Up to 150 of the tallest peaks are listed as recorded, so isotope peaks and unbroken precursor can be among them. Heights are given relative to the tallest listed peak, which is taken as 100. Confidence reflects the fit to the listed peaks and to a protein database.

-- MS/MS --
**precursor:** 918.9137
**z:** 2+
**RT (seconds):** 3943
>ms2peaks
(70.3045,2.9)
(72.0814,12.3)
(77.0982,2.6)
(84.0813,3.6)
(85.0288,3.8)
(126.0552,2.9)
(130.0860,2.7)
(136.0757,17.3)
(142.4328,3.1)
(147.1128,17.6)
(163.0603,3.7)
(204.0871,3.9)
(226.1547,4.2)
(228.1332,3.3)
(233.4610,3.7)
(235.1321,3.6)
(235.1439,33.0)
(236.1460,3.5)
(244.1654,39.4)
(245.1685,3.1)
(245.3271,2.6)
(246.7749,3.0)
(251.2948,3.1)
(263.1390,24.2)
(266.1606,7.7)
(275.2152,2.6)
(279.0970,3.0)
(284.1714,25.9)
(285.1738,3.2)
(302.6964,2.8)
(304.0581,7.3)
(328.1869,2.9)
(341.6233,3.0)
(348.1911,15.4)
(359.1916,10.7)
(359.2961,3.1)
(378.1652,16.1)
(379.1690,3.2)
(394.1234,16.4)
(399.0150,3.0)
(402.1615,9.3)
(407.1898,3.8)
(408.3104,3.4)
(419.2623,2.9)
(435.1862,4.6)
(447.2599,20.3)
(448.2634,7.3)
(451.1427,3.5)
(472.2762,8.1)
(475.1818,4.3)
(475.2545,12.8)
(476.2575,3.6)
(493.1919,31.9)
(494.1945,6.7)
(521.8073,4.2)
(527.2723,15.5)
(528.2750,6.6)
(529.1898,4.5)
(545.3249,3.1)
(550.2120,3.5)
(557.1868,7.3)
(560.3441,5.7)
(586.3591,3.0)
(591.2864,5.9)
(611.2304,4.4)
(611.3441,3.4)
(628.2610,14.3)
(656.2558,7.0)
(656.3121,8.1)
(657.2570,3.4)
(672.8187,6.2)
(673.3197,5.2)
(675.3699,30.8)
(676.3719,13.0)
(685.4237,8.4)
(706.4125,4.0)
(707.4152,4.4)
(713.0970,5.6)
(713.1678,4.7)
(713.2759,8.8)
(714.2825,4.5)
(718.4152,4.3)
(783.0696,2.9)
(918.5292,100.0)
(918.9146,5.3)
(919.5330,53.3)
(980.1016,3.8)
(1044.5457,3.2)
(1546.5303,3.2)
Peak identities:
72.0814 → Imm-V
84.0813 → Imm-K-NH3
130.0860 → y1-NH3
136.0757 → Imm-Y
147.1128 → y1
235.1439 → a2
236.1460 → a2 iso1
263.1390 → b2
266.1606 → y2-H2O
284.1714 → y2
285.1738 → y2 iso1
378.1652 → b3
379.1690 → b3 iso1
394.1234 → internal-YDD
451.1427 → internal-DDYG
475.1818 → b4-H2O
493.1919 → b4
494.1945 → b4 iso1
527.2723 → y4
528.2750 → y4 iso1
557.1868 → internal-YDDY
591.2864 → y11(2+)
628.2610 → a5
656.2558 → b5
656.3121 → y5
657.2570 → b5 iso1
672.8187 → y12(2+)
673.3197 → y12(2+) iso1
713.2759 → b6
714.2825 → b6 iso1
918.9146 → prec(2+)
Hits:
* VYDDYGPGNSIEGWHK - 99%
Modifications: none
Chemical formula: C83H113N21O27
Calculated monoisotopic mass: 1835.8115 Da
Source protein: CENP-V/GFA domain-containing protein (CNAG_04206, J9VRS0)
Residues: 148-163
Species: Cryptococcus neoformans
Observed mass: 1835.813 Da
Order taken from the database: V1-Y2, P7-I11, G13-W14

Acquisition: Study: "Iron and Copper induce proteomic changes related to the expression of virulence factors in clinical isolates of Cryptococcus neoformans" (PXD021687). Taxon: Cryptococcus neoformans VNI. Conditions of this sample: strain: clinical isolate 2807 (VNI); material: cytoplasmic protein extract of yeast cells; medium: minimal medium. The protein sample was treated with trypsin for digestion. The instrument used was Q Exactive HF.